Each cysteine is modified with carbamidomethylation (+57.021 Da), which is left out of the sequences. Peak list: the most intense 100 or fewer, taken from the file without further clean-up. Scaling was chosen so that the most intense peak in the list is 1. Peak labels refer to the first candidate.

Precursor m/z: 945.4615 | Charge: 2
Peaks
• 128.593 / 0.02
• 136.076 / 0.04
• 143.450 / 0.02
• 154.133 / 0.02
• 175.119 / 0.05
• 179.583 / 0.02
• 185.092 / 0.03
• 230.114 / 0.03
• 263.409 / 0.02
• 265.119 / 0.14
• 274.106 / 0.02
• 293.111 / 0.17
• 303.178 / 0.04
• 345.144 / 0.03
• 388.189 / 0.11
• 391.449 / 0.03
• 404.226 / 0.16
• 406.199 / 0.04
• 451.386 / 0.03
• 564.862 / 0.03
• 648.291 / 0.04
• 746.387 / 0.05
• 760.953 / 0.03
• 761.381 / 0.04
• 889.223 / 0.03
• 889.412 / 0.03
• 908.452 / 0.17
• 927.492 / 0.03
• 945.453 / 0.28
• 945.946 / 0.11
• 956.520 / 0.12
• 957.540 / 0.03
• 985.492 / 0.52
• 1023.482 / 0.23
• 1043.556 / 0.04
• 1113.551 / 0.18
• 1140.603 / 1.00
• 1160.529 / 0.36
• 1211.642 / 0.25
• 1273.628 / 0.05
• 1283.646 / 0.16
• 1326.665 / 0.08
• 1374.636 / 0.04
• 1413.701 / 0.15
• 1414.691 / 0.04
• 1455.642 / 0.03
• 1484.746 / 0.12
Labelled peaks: {"175.119": "y1 +R", "404.226": "y4 +AAS", "746.387": "y7 +NID", "956.520": "y9 +PI", "1043.556": "y10 +S", "1140.603": "y11 +P", "1211.642": "y12 +A", "1326.665": "y13 +D", "1413.701": "y14 +S", "1484.746": "y15 +A", "293.111": "b2 +EY", "406.199": "b3 +L", "388.189": "b3-H2O", "265.119": "a2", "185.092": "internal PS", "230.114": "internal AAS", "274.106": "internal ASD", "345.144": "internal ASDA", "136.076": "immonium Y"}
Shortlist:
#1 EYLASDAPSPINIDAASR (prob. 0.99)
PTMs: none | Calculated mass: 1888.9167 Da | Intensity explained: 50% | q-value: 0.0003 | Protein match: Regulator of G-protein signaling 7 (LOC113492263, A0A7E5VB30) | Protein positions: 473-490 | Measured neutral mass: 1888.908 Da

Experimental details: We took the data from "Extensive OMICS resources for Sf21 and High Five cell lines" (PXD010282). Species listed for the study: Spodoptera frugiperda and Trichoplusia ni. Experimental condition: strain: High Five; material: cells; extract: tryptic peptides, high pH reversed-phase prefractionated; method: MaxQuant Andromeda peak list, HCD FTMS. The enzyme used for digestion was trypsin. Peaks come from MaxQuant's processed lists, in which most multiply charged fragments are given as 1+.